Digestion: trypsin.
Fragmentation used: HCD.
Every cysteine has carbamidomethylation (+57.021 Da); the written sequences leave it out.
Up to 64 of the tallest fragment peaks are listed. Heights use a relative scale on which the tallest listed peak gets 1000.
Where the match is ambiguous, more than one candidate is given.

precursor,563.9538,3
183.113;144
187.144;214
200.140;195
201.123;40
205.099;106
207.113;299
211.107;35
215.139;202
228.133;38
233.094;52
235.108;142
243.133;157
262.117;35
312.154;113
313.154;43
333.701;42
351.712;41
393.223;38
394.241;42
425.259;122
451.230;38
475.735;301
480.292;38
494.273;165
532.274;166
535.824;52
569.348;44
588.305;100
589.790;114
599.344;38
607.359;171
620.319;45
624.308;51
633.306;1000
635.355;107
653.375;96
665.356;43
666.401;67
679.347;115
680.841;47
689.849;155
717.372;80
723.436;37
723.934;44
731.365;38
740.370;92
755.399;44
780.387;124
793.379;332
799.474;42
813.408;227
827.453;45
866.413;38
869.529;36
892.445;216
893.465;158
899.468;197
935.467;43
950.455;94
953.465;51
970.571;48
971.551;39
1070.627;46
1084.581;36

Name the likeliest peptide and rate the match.
[Gln->pyro-Glu]-QVTLSDLHCLDLHR
Confidence: very high

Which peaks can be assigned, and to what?
y3 425.259, y5 653.375, y6 813.408, y7 950.455, y7²⁺ 475.735, y8²⁺ 532.274, y9²⁺ 589.790, b2 211.107, b3 312.154, b7 740.370, b11²⁺ 633.306, b12²⁺ 689.849, y5-H2O 635.355, y10-H2O²⁺ 624.308, y12-H2O²⁺ 731.365, b12-H2O²⁺ 680.841, a2 183.113, int. TL-CO 187.144, int. VT 201.123, int. TL 215.139

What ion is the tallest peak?
m/z 633.306 is b11²⁺: the first 11 residues (QVTLSDLHCLD), charge 2+.

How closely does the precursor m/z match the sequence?
Since the calculated m/z is 563.9508, the error works out to +5.4 ppm.